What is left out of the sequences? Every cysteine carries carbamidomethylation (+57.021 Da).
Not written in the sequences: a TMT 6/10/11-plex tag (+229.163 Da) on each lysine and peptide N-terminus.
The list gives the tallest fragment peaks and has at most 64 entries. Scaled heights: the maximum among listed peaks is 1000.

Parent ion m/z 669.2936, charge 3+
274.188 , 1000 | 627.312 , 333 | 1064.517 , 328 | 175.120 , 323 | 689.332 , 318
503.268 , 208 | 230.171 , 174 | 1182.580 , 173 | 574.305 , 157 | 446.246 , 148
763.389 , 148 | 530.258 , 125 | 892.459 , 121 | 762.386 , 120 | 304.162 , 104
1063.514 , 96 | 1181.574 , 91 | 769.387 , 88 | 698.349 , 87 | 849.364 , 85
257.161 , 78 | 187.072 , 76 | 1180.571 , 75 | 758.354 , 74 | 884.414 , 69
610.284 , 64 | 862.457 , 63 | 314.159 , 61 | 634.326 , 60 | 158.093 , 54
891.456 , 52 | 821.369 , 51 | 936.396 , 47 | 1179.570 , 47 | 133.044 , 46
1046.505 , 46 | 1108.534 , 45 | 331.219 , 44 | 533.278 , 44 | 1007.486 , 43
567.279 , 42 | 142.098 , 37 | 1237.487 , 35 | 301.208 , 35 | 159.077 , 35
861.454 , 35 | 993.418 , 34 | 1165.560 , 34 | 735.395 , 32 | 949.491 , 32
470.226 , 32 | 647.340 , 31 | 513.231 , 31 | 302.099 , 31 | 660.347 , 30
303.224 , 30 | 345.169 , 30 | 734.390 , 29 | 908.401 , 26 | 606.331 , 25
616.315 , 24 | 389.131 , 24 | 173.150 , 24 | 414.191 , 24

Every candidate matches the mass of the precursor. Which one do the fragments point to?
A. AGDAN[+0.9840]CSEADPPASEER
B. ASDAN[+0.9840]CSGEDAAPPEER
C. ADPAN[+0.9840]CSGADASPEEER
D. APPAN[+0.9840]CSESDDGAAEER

(B)
Match counts for b and y ions: 3 for A, 16 for B, 3 for C and 3 for D.

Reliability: 99%
Fragment assignments: Imm-C(cam) = 133.044, y1-NH3 = 158.093, y1 = 175.120, tag ion = 230.171, b1 = 301.208, internal DAN[+0.9840] = 302.099, y2 = 304.162, y5++ = 314.159, internal SDAN[+0.9840] = 389.131, b3 = 503.268, y4-NH3 = 513.231, y4 = 530.258, b4 = 574.305, y5-NH3 = 610.284, y5 = 627.312, b5 = 689.332, y6 = 698.349, y7 = 769.387, a6 = 821.369, b6 = 849.364, y8 = 884.414, a7 = 908.401, b7 = 936.396, b8 = 993.418, b10 = 1237.487